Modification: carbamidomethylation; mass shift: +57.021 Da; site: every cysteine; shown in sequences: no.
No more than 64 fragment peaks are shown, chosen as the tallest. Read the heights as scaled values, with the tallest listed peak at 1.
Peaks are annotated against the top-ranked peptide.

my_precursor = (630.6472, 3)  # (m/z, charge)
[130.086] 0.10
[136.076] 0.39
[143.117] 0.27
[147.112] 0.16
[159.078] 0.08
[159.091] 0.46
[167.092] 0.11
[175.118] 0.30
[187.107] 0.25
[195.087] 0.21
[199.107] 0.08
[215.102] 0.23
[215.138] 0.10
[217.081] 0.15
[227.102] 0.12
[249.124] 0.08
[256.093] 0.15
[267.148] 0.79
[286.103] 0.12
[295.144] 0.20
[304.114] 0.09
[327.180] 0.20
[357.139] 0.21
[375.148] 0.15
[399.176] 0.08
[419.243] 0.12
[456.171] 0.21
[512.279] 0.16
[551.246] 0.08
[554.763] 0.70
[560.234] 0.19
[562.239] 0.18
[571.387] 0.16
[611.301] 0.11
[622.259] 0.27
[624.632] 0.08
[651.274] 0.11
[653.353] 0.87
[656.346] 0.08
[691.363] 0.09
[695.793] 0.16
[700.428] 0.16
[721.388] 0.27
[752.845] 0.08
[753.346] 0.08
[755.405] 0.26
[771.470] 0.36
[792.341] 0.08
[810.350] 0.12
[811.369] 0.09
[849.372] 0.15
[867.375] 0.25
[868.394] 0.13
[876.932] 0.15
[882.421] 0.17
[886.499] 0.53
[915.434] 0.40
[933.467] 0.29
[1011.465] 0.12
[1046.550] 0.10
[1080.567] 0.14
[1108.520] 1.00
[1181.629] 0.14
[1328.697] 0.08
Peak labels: 175.12 y1, 571.39 y5, 700.43 y6, 771.47 y7, 886.50 y8, 512.28 y9(2+), 1080.57 y10, 1181.63 y11, 1328.70 y12, 876.93 y16(2+), 195.09 b2, 399.18 b4, 562.24 b5, 810.35 b7, 867.38 b8, 560.23 b10(2+), 695.79 b13(2+), 656.35 y12-NH3(2+), 792.34 b7-H2O, 849.37 b8-H2O, 651.27 b12-H2O(2+), 167.09 a2, 136.08 Y immonium
Sequence: HGGFYFTGHDAEALLVR - 0.99
PTMs: none; Chemical formula: C87H124N24O24; Precursor mass error: -1.2 ppm; Explained intensity: 31%; Cleavages seen: 13 of 16; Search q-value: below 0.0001; Observed mass: 1888.920 Da

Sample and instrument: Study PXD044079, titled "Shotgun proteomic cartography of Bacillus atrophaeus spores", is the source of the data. Species sampled: Bacillus atrophaeus ATCC 9372. Sample details: strain: ATCC 9372; material: spores; extract: SDS-PAGE single band, trypsin digest. Peptides were produced with trypsin as the protease. Acquisition was done on Q Exactive HF.